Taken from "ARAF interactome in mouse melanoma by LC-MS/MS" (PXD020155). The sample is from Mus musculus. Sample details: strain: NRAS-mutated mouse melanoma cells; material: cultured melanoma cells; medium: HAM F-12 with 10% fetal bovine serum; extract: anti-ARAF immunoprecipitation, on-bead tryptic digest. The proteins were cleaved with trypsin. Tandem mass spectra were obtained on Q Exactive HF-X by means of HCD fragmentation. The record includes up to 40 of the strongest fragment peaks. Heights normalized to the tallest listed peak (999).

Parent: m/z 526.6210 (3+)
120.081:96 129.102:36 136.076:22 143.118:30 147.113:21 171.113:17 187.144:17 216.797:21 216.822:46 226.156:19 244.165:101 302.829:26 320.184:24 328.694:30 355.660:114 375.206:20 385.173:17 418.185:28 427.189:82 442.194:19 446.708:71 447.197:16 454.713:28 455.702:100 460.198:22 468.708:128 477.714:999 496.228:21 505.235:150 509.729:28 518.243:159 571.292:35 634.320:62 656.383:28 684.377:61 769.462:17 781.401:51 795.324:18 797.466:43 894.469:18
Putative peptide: GQRQTLLFSATMPK (prob. 99%)
Modifications: none; Monoisotopic mass: 1576.8395 Da; Precursor mass error: +1.0 ppm; Intensity explained: 21%; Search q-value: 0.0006; Order not shown by the fragments: G1-T5, S9-T11
Ion assignments:
  120.081 imm(F)
  129.102 y1-H2O
  147.113 y1
  226.156 y2-H2O
  244.165 y2
  375.206 y3
  571.292 b5
  634.320 y6
  656.383 a6
  684.377 b6
  769.462 a7
  781.401 y7
  797.466 b7
  894.469 y8